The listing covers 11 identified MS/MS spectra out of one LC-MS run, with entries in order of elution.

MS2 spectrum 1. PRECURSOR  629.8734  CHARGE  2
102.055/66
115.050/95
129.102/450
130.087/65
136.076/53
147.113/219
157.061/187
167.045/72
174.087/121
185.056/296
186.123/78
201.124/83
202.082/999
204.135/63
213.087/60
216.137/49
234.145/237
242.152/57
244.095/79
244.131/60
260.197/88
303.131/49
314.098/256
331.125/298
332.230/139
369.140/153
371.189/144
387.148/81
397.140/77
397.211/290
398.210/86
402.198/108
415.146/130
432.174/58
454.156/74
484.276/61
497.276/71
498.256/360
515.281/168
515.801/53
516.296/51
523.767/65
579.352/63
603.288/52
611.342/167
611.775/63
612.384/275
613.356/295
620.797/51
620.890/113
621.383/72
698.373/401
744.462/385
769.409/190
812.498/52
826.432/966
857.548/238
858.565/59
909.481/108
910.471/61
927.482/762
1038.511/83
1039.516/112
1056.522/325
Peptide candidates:
- TGDKILAIDGKK | very strong, 98%
Fragment annotation:
y1-H2O 129.102
y1-NH3 130.087
y1 147.113
y3 332.230
b4 402.198
b5-H2O 497.276
b5-NH3 498.256
b5 515.281
y11²⁺ 579.352
b6-NH3 611.342
y7 744.462
b8 812.498
y8 857.548
Probable second peptide in the scan: SNETGASLTYSK (2+, m/z 629.30): b2 202.082, y2 234.145, b3 331.125, y3 397.211, b4 432.174, y6 698.373, y7 769.409, y8 826.432, y9 927.482, y10 1056.522

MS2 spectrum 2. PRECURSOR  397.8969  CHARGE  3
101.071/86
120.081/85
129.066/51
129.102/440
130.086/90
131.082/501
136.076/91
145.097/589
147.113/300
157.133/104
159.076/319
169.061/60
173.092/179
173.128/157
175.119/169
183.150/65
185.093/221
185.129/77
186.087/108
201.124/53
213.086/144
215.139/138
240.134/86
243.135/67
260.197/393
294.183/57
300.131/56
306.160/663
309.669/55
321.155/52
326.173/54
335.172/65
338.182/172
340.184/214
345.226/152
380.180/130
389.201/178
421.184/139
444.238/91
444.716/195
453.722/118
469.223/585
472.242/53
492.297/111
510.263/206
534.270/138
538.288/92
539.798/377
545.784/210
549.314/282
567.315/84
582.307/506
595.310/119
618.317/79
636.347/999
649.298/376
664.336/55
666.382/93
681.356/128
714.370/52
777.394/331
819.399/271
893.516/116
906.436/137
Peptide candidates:
- IGQNLKYDIK | strong, 90%
Fragment annotation:
immonium Q 101.071
y1-H2O 129.102
y1-NH3 130.086
immonium Y 136.076
y1 147.113
y2 260.197
y4 538.288
y9²⁺ 539.798
y5 666.382
y7 893.516
Probable second peptide in the scan: TALEKDIDMR (3+, m/z 397.87): b2 173.092, y1 175.119, y2 306.160, y3 421.184, y4 534.270, y5 649.298, y6 777.394, y7 906.436

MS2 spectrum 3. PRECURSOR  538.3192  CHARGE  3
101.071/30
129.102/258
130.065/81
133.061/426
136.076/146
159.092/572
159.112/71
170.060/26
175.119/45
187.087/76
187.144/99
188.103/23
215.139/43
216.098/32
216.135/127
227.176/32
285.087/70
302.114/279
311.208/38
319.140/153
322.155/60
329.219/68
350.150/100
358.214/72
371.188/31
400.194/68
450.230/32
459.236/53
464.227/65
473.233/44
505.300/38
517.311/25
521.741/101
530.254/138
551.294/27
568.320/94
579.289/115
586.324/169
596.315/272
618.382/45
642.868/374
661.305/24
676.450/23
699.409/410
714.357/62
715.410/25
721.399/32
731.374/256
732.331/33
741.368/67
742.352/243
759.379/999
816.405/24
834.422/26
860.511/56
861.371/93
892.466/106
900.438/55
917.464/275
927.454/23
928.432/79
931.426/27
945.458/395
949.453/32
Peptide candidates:
- SKILVIEDEAAIRR | strong, 90%
Fragment annotation:
y1 175.119
b2 216.135
b3-H2O 311.208
b3 329.219
y6²⁺ 358.214
y10²⁺ 586.324
y11²⁺ 642.868
y12²⁺ 699.409
Probable second peptide in the scan: NTELISGTLK (2+, m/z 538.30): b2 216.098, y5 505.300, y6 618.382, b8 816.405, y8 860.511

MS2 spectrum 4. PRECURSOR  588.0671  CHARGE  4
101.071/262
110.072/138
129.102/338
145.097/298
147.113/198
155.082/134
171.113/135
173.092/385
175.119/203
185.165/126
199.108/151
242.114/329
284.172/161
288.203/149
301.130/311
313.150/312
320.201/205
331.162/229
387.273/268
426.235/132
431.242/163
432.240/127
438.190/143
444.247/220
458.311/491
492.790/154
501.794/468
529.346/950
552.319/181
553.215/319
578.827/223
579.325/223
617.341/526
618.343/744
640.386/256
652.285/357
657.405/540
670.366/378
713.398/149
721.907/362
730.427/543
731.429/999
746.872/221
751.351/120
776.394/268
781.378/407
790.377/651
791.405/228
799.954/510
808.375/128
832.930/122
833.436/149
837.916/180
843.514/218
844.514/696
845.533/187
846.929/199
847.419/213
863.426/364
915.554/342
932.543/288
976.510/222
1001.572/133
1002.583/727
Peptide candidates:
- YHHDVVGVNSRLDSIQAAVLR | very strong, 99%
Fragment annotation:
immonium Q 101.071
immonium H 110.072
y1 175.119
y2 288.203
b2 301.130
y3 387.273
b3 438.190
y4 458.311
y5 529.346
b4 553.215
b5 652.285
y6 657.405
y13-NH3²⁺ 713.398
y13²⁺ 721.907
b13²⁺ 746.872
b6 751.351
b14-H2O²⁺ 781.378
y15²⁺ 799.954
b7 808.375
b15-H2O²⁺ 837.916
b15²⁺ 846.929
Probable second peptide in the scan: ATSALISVFHK (2+, m/z 587.34): y1 147.113, b2 173.092, y2 284.172, b4 331.162, y3 431.242, b5 444.247, y5 617.341, y6 730.427, y7 843.514

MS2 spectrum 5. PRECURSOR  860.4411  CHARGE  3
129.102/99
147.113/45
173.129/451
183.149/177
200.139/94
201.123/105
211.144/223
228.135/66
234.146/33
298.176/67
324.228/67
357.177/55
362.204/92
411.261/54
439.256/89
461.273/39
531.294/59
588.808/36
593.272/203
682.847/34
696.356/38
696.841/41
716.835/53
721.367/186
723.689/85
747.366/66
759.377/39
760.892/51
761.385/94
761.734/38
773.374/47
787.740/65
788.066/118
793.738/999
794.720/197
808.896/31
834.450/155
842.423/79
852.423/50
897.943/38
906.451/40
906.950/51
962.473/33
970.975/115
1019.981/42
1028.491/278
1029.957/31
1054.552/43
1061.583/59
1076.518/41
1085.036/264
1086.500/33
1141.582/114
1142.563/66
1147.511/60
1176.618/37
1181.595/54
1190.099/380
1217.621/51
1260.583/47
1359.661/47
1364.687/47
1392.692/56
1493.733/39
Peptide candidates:
- SLPLIDEQYKTDDNIIKGC[+71.0371]QSK | strong, 90%
Fragment annotation:
y1-H2O 129.102
y1 147.113
a2 173.129
LP-CO internal 183.149
NI-CO internal 200.139
b2 201.123
LP internal 211.144
NI internal 228.135
y2 234.146
b3 298.176
LPL internal 324.228
y3 362.204
b4 411.261
PLID internal 439.256
y9²⁺ 531.294
y10²⁺ 588.808
y5 593.272
PLIDEQ internal 696.356
y12²⁺ 696.841
y6 721.367
y13²⁺ 760.892
y19³⁺ 761.385
y20³⁺ 793.738
y7 834.450
y14²⁺ 842.423
y15-NH3²⁺ 897.943
y15²⁺ 906.451
y15²⁺ iso1 906.950
y16-NH3²⁺ 962.473
y16²⁺ 970.975
y17-NH3²⁺ 1019.981
y17²⁺ 1028.491
y9 1061.583
y18-NH3²⁺ 1076.518
y18²⁺ 1085.036
y19²⁺ 1141.582
y10 1176.618
y20-NH3²⁺ 1181.595
y20²⁺ 1190.099
y12 1392.692

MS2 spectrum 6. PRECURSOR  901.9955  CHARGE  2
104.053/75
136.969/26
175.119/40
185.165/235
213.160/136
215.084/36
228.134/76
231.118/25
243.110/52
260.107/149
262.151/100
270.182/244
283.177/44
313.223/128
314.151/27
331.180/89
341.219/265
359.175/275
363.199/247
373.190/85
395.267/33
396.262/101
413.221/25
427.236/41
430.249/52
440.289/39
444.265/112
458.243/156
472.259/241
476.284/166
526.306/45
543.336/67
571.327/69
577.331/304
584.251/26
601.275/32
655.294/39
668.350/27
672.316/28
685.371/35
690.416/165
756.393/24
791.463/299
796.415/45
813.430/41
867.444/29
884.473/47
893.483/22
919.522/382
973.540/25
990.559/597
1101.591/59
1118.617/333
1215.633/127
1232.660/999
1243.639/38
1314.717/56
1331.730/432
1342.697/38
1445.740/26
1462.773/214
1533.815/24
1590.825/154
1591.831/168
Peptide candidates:
- IVGAMVNQAQTLTLTSR | very strong, 99%
Fragment annotation:
immonium M 104.053
y1 175.119
a2 185.165
b2 213.160
VGA internal 228.134
MV internal 231.118
NQ internal 243.110
GAM internal 260.107
y2 262.151
b3 270.182
a4 313.223
b4 341.219
VGAM internal 359.175
y3 363.199
a5 444.265
b5 472.259
y4 476.284
a6 543.336
b6 571.327
y5 577.331
b7-NH3 668.350
b7 685.371
y6 690.416
y7 791.463
b8 813.430
b9-NH3 867.444
b9 884.473
precursor-NH3²⁺ 893.483
y8 919.522
y9-NH3 973.540
y9 990.559
y10-NH3 1101.591
y10 1118.617
y11-NH3 1215.633
y11 1232.660
y12 1331.730
y13-NH3 1445.740
y13 1462.773
y14 1533.815
y15 1590.825
y15 iso1 1591.831

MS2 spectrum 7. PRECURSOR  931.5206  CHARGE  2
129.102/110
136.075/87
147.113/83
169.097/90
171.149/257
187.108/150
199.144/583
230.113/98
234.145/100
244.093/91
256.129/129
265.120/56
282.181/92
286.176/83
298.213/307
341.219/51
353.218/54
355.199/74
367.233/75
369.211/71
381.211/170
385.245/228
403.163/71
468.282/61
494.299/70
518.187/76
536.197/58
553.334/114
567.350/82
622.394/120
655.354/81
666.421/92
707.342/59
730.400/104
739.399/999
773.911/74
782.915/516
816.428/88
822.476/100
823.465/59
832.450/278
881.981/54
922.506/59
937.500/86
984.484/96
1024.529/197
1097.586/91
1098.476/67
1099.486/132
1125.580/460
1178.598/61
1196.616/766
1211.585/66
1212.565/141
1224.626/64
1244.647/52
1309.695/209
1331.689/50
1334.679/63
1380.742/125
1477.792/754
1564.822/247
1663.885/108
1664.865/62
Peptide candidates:
- VVVSPAIATSDAEKIFSK | very strong, 99%
Fragment annotation:
y1-H2O 129.102
y1 147.113
PA internal 169.097
a2 171.149
VS internal 187.108
b2 199.144
y2 234.145
SPA internal 256.129
PAI internal 282.181
VVS internal 286.176
b3 298.213
PAIA internal 353.218
VSPA internal 355.199
b4-H2O 367.233
SPAI internal 369.211
y3 381.211
b4 385.245
y4 494.299
b6 553.334
y5 622.394
y12²⁺ 655.354
b7 666.421
y14-H2O²⁺ 730.400
y14²⁺ 739.399
y15-H2O²⁺ 773.911
y15²⁺ 782.915
y7 822.476
y16²⁺ 832.450
y17²⁺ 881.981
precursor-H2O²⁺ 922.506
y8 937.500
y9 1024.529
y10 1125.580
y11-H2O 1178.598
y11 1196.616
y12 1309.695
y13 1380.742
y14 1477.792
y15 1564.822
y16 1663.885

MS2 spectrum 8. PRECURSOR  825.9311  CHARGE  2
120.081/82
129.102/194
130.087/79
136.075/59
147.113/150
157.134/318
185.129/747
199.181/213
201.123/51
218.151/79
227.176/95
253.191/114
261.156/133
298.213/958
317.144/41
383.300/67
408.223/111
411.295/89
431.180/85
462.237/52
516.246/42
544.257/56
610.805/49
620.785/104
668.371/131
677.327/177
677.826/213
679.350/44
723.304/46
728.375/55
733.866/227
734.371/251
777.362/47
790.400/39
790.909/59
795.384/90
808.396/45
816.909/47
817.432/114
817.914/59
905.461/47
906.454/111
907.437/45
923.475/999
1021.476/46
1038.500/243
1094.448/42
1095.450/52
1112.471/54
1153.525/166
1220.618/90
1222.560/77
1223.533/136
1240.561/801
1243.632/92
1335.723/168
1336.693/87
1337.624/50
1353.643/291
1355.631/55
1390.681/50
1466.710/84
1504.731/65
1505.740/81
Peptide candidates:
- ALLISDDPFRDFNK | very strong, 99%
Fragment annotation:
immonium F 120.081
y1-H2O 129.102
y1-NH3 130.087
y1 147.113
a2 157.134
b2 185.129
LL-CO internal 199.181
IS internal 201.123
LL internal 227.176
y2 261.156
b3 298.213
a4 383.300
y3 408.223
b4 411.295
ISDD internal 431.180
y7²⁺ 462.237
y10²⁺ 620.785
y11²⁺ 677.327
y11²⁺ iso1 677.826
y5 679.350
b7 728.375
y12²⁺ 733.866
y12²⁺ iso1 734.371
PFRDFN internal 777.362
y13²⁺ 790.400
precursor-H2O²⁺ 816.909
y7-H2O 905.461
y7-NH3 906.454
y7 923.475
y8-NH3 1021.476
y8 1038.500
y9 1153.525
y10-H2O 1222.560
y10-NH3 1223.533
y10 1240.561
b11 1243.632
y11 1353.643
b12 1390.681
y12 1466.710
b13 1504.731
b13 iso1 1505.740

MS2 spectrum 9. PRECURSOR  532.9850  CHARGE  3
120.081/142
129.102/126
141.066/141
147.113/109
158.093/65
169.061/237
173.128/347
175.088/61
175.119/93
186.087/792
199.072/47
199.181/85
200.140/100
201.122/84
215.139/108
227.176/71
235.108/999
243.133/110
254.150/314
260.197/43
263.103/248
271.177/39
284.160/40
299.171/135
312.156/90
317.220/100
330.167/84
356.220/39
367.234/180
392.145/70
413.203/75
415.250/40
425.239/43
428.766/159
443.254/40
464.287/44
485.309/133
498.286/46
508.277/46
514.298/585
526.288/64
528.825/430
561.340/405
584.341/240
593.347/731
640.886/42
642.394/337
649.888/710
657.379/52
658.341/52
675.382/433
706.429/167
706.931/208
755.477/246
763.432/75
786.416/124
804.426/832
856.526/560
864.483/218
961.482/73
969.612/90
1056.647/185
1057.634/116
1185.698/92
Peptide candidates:
- ANILESITLKPLER | very strong, 99%
Fragment annotation:
a2 158.093
b2-NH3 169.061
SI-CO internal 173.128
y1 175.119
b2 186.087
IL-CO internal 199.181
SI internal 201.122
IT internal 215.139
IL internal 227.176
LE internal 243.133
a3 271.177
b3 299.171
LES-H2O internal 312.156
LES internal 330.167
ILE internal 356.220
y7²⁺ 428.766
y8²⁺ 485.309
y4 514.298
y9²⁺ 528.825
y10-H2O²⁺ 584.341
y10²⁺ 593.347
y11-H2O²⁺ 640.886
y5 642.394
y11²⁺ 649.888
y12²⁺ 706.429
y12²⁺ iso1 706.931
y6 755.477
y7 856.526
y8 969.612
y9 1056.647
Probable second peptide in the scan: DFENPFGIK (2+, m/z 533.77): y1 147.113, y2 260.197, b2 263.103, y3 317.220, b3 392.145, y4 464.287, y5 561.340, y6 675.382, y7 804.426

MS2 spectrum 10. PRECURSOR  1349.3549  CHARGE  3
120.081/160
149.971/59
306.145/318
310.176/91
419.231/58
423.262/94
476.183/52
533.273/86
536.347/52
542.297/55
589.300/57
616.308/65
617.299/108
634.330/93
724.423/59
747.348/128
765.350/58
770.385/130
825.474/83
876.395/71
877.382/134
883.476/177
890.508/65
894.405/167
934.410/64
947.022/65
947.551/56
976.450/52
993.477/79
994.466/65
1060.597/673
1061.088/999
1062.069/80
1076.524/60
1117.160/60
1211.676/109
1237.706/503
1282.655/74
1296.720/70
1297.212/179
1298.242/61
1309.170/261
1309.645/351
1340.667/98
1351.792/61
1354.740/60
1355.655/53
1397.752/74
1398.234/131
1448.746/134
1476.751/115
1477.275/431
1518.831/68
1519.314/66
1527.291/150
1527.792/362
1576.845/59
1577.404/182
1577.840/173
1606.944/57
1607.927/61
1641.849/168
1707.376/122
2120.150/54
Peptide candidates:
- TGFINTMEVTGTSDGNSTIPMLGDQKIPTTITSTIIYK | strong, 90%
Fragment annotation:
immonium F 120.081
b3 306.145
y2 310.176
b4 419.231
y3 423.262
NTME internal 476.183
b5 533.273
y4 536.347
b6-H2O 616.308
b6-NH3 617.299
b6 634.330
y6 724.423
b7-H2O 747.348
b7 765.350
y7 825.474
b8-H2O 876.395
b8-NH3 877.382
b8 894.405
b9-NH3 976.450
b9 993.477
y19²⁺ 1060.597
b10-H2O 1076.524
y11 1237.706
y24²⁺ 1296.720
y24²⁺ iso1 1297.212
y26²⁺ 1397.752
y28²⁺ 1476.751
y29²⁺ 1527.291
y29²⁺ iso1 1527.792
y30²⁺ 1576.845
y14 1606.944
y19 2120.150

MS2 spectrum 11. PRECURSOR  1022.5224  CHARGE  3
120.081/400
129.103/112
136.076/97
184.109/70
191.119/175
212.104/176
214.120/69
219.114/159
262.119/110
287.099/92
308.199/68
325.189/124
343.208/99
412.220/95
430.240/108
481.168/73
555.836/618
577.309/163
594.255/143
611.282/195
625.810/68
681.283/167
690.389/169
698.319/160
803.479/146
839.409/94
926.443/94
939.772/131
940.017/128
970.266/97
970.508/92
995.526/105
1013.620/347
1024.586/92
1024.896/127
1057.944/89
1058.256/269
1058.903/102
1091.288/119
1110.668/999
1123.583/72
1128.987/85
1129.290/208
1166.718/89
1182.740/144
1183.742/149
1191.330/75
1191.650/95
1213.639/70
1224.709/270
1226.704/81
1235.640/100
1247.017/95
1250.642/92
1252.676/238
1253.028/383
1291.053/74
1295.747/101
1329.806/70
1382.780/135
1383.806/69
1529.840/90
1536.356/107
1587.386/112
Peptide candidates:
- DGNPNLSPFSFFNVFSANPPILIFSPAR | very strong, 99%
Fragment annotation:
immonium F 120.081
NP-CO internal 184.109
NP internal 212.104
NV internal 214.120
FN internal 262.119
b3 287.099
PPI internal 308.199
PNL internal 325.189
y3 343.208
PNLS internal 412.220
y4 430.240
b5-NH3 481.168
y10²⁺ 555.836
y5 577.309
b6-NH3 594.255
b6 611.282
b7-NH3 681.283
y6 690.389
b7 698.319
y7 803.479
y9 1013.620
y10 1110.668
y11 1224.709
y12 1295.747
y13 1382.780
y14 1529.840

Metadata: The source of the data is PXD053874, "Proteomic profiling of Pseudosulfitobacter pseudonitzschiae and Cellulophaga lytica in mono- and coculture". Organisms in this study: Cellulophaga lytica and Pseudosulfitobacter pseudonitzschiae. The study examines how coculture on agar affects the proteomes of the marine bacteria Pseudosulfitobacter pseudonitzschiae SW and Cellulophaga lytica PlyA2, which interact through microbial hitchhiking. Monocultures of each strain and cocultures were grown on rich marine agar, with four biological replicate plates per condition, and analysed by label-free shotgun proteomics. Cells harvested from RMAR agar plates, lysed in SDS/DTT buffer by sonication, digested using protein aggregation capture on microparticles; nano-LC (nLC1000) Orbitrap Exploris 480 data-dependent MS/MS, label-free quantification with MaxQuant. The sample was digested using trypsin. Data were collected with HCD fragmentation on Orbitrap Exploris 480.